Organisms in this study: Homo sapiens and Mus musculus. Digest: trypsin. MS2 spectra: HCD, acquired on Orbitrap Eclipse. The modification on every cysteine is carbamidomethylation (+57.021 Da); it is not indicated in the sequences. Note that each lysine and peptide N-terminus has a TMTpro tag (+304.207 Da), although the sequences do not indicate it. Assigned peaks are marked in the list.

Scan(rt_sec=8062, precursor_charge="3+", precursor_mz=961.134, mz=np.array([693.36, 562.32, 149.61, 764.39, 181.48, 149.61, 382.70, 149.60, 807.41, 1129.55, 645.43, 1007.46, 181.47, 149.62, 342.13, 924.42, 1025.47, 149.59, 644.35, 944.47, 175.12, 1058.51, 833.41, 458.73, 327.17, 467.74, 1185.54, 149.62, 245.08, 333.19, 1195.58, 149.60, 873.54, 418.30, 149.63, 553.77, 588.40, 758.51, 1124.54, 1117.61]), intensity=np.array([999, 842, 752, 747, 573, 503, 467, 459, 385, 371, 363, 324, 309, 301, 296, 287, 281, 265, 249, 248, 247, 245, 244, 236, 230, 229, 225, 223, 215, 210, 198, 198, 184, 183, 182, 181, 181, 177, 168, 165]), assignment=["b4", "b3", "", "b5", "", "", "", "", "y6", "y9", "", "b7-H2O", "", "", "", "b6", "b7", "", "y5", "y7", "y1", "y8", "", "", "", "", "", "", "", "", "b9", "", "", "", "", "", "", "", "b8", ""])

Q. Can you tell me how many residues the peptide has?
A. 23 residues in total.

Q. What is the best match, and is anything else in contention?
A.
1. EGAMACTVAVEESIANHYNNQIR, probability 99%

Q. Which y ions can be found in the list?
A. y1, y5, y6, y7, y8 and y9.

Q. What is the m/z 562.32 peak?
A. Ion b3 is the peak at m/z 562.32: the first 3 residues (EGA), charge 1+.

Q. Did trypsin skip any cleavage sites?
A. No missed cleavages.

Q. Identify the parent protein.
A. NADPH-dependent 3-demethoxyubiquinone 3-hydroxylase, mitochondrial (Coq7, P97478, Mus musculus), residues 132 to 154.